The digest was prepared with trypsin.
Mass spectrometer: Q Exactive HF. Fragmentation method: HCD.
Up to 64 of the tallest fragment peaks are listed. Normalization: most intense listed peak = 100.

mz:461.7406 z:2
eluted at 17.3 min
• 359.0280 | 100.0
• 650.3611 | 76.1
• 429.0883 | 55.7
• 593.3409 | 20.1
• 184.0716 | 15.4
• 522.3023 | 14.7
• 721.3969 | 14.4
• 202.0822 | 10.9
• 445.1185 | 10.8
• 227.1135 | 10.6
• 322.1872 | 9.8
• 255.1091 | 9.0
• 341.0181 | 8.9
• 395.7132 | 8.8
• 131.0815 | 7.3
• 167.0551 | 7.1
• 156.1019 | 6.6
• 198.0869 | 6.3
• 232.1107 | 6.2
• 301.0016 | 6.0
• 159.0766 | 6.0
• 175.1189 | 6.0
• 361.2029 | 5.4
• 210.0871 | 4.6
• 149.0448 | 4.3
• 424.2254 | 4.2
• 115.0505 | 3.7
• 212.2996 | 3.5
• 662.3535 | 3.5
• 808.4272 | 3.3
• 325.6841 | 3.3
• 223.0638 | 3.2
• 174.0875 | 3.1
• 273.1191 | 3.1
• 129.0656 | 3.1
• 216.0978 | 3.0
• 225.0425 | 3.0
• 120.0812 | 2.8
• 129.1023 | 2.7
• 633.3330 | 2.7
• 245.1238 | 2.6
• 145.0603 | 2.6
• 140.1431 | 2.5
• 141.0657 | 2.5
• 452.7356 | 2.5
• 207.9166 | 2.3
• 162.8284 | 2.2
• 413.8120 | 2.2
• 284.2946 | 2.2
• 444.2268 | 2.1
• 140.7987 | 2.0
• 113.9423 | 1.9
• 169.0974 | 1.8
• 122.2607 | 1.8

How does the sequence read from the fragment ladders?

The precursor at m/z 461.7406 with charge 2+ has a neutral mass of 921.467 Da.

y ladder, read from the C-terminal end, beginning with water plus a proton (19.018):
y1 175.1189: +156.1011 = R
y2 322.1872: +147.0683 = F
y(n) 522.3023: +200.1151 = a gap consistent with L/I + S, or T + V
y(n) 593.3409: +71.0386 = A
y(n) 650.3611: +57.0202 = G
y(n) 721.3969: +71.0358 = A
y(n) 808.4272: +87.0303 = S
Final y -> MH+: 114.05 = possibly N, or G + G

b ladder, starting at 1.007 for a proton, read from the N-terminus:
b(n) 115.0505: +114.0432 = possibly N, or G + G
b(n) 202.0822: +87.0317 = S
b(n) 273.1191: +71.0369 = A

Result: {114.0432}SAGA{200.1151}FR, incomplete where a mass is shown.

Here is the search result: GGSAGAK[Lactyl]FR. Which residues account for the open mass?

- GG: calculated 114.043, observed 114.0432
- K[Lactyl]: calculated 200.116, observed 200.1151
The peptide's calculated mass is 921.467 Da.

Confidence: probable
Identified fragments:
b2	115.05
Imm-F	120.08
AG internal	129.07
SA-CO internal	131.08
SA-H2O internal	141.07
GS internal	145.06
SA internal	159.08
a3	174.09
y1	175.12
b3-H2O	184.07
GSA-H2O internal	198.09
b3	202.08
GSA internal	216.10
a4	245.12
b4-H2O	255.11
b4	273.12
y2	322.19
y5^2	325.68
y6^2	361.20
y7-H2O^2	395.71
y8-H2O^2	424.23
p-H2O^2	452.74
y3	522.30
y4	593.34
y5-NH3	633.33
y5	650.36
y6	721.40
y7	808.43